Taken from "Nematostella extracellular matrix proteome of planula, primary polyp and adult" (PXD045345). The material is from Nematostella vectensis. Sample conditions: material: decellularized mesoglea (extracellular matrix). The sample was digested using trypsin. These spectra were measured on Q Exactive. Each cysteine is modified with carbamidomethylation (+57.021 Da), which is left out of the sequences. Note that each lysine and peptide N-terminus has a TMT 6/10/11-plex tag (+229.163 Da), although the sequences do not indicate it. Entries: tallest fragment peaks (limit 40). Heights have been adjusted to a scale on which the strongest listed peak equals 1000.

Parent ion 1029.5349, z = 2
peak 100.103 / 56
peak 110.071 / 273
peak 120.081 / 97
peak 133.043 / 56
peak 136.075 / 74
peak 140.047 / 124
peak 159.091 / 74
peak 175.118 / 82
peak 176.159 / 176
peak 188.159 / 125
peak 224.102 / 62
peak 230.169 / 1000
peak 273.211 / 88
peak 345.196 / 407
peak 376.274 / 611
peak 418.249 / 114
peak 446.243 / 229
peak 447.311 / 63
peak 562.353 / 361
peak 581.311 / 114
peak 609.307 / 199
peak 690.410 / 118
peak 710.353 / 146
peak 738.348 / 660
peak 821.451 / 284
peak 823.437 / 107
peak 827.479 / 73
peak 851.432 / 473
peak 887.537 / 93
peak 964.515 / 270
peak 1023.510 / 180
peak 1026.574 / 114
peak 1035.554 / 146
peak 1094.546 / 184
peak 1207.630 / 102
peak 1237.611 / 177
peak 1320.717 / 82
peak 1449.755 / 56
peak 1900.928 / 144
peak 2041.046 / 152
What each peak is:
| m/z | ion |
|---|---|
| 376.274 | y1 |
| 562.353 | y2 |
| 690.410 | y3 |
| 821.451 | y4 |
| 1023.510 | y6 |
| 1094.546 | y7 |
| 1207.630 | y8 |
| 1320.717 | y9 |
| 1449.755 | y10 |
| 345.196 | b1 |
| 446.243 | b2 |
| 609.307 | b3 |
| 738.348 | b4 |
| 851.432 | b5 |
| 964.515 | b6 |
| 1035.554 | b7 |
| 1237.611 | b9 |
| 418.249 | a2 |
| 581.311 | a3 |
| 710.353 | a4 |
| 823.437 | a5 |
| 136.075 | imm(Y) |
| 159.091 | imm(W) |
| 230.169 | cleaved tag |
Likeliest peptide: DTYELLASDMQWK
Confidence: almost certain
Close rivals: none
PTMs: only the fixed ones
Precursor error: +0.4 ppm
Explained intensity: 78%
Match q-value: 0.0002
Taxon: Nematostella vectensis